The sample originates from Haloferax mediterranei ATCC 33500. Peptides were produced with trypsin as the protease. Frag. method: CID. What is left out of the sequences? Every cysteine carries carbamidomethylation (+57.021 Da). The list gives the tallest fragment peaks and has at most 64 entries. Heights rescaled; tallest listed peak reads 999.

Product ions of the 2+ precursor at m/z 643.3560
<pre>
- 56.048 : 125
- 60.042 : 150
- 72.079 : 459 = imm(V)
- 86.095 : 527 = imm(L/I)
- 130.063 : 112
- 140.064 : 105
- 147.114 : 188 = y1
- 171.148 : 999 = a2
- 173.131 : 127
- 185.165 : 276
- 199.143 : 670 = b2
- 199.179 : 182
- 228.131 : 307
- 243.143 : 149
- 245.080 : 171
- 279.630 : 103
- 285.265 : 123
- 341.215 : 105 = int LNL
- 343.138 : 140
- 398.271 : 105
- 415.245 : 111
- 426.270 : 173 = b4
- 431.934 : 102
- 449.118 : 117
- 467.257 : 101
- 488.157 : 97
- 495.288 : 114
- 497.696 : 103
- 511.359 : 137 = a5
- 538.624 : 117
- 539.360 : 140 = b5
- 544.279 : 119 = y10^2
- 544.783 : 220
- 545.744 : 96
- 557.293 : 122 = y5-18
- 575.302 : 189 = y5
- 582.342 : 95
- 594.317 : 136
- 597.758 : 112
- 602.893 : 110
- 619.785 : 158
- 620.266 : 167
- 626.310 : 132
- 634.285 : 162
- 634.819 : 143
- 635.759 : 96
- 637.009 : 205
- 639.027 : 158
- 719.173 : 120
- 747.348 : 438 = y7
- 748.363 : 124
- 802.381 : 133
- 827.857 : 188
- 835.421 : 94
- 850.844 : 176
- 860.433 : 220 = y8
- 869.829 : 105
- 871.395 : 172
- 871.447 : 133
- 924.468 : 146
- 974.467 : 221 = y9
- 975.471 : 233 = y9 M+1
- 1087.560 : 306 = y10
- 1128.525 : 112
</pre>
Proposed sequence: VVLNLGDEDAIK
Chance of being right: 0.99
Modified residues: none | Calculated mass: 1284.6925 Da | Share of listed intensity explained: 45% | Bonds covered: 6 of 11 | Protein: ATP-binding protein (HFX_2374, I3R750) | Protein positions: 578-589 | Precursor neutral mass: 1284.697 Da | Order not fixed by the main ion series: G6-D7, E8-I11